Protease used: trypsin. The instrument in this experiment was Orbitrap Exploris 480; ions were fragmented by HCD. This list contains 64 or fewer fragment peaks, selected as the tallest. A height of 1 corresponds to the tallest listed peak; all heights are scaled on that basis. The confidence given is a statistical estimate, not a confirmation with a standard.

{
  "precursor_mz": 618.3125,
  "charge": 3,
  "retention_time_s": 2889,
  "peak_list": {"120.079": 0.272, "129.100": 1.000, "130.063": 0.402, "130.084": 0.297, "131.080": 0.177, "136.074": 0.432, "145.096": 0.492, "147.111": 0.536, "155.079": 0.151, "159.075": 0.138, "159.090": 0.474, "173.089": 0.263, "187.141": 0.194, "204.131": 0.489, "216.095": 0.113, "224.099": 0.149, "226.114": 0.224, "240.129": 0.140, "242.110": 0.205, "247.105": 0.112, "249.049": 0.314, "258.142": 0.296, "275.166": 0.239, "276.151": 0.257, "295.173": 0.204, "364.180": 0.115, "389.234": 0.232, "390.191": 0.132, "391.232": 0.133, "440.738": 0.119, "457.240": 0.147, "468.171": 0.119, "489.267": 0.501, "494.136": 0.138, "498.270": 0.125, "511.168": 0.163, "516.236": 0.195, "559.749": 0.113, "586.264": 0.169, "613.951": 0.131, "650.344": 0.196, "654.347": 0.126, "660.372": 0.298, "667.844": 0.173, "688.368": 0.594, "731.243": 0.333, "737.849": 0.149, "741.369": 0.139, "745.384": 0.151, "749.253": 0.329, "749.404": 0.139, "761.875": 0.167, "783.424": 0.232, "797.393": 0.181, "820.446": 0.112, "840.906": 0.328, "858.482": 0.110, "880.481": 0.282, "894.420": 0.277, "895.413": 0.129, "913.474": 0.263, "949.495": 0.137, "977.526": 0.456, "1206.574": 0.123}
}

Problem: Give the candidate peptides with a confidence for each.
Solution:
- ATSAGMKEQEAVNFLEK [good]

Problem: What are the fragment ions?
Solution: 120.08 F immonium, 129.10 y1-18, 130.08 y1-17, 145.10 a2, 147.11 y1, 155.08 b2-18, 173.09 b2, 216.10 int. SAG, 242.11 b3-18, 258.14 y2-18, 276.15 y2, 389.23 y3, 650.34 y5, 667.84 y11^2, 749.40 y6, 761.88 y13^2, 797.39 y14^2, 820.45 y7, 840.91 y15^2, 949.50 y8, 1206.57 y10

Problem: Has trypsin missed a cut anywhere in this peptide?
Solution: 1 left uncut: after K7.

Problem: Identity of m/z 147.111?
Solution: m/z 147.111: y1, the last residue (K), charge 1+.